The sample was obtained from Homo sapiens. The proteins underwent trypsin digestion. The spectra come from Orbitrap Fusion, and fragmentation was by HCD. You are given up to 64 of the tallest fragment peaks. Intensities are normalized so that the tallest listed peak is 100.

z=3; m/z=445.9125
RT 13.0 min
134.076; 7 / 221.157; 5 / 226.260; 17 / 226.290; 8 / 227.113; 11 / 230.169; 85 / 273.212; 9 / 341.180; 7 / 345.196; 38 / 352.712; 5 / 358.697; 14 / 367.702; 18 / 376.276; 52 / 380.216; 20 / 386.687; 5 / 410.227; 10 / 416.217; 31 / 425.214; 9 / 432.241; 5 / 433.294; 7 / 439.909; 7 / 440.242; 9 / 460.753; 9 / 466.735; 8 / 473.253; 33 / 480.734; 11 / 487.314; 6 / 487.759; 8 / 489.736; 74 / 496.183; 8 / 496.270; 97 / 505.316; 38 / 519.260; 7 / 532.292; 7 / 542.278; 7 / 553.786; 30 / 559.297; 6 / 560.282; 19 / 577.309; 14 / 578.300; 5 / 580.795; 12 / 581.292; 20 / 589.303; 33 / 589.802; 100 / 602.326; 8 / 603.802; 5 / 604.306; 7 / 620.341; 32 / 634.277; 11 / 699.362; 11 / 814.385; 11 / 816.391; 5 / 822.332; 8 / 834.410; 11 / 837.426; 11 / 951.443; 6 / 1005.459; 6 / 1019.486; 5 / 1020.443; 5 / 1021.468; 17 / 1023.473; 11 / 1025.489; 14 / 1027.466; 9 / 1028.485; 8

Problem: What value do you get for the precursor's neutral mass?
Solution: In daltons, 1334.716, from (m/z − 1.00728) × 3.

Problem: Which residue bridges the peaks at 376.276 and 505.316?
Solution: Gap 129.040: glutamate (E), residue mass 129.043.

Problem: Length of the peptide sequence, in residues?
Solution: 8 residues long.

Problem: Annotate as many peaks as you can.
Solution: 376.276 is y_1; 505.316 is y_2; 620.341 is y_3; 432.241 is y_5(2+); 460.753 is y_6(2+); 496.270 is y_7(2+); 345.196 is b_1; 473.253 is b_3; 560.282 is b_4; 358.697 is b_5(2+); 480.734 is b_7(2+); 602.326 is y_3-H2O; 380.216 is y_4-NH3(2+); 487.759 is y_7-NH3(2+); 542.278 is b_4-H2O; 699.362 is b_5-NH3; 814.385 is b_6-NH3; 532.292 is a_4; 439.909 is precursor-H2O(3+); 440.242 is precursor-NH3(3+); 230.169 is whole tag

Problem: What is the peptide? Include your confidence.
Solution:
  (+229.16)-DAGSRDEK(+229.16) (prob. 0.99)